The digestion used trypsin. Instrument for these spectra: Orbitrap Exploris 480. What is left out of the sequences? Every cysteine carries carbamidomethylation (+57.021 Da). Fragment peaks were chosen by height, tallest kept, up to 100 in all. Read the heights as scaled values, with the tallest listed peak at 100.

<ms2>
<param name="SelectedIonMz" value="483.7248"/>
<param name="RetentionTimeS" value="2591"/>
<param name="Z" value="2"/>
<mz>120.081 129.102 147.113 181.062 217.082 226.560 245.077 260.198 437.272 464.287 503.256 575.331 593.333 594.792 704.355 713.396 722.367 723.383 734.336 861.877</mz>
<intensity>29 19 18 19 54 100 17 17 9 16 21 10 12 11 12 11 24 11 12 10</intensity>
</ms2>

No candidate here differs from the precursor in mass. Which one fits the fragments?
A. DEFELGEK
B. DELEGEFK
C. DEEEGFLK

It is C, DEEEGFLK. Matching b and y ions: 3 for A, 3 for B and 6 for C.

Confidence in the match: almost certain
Annotated peaks: 147.113 is y1; 260.198 is y2; 464.287 is y4; 593.333 is y5; 722.367 is y6; 245.077 is b2; 129.102 is y1-H2O; 704.355 is y6-H2O; 217.082 is a2; 120.081 is immonium F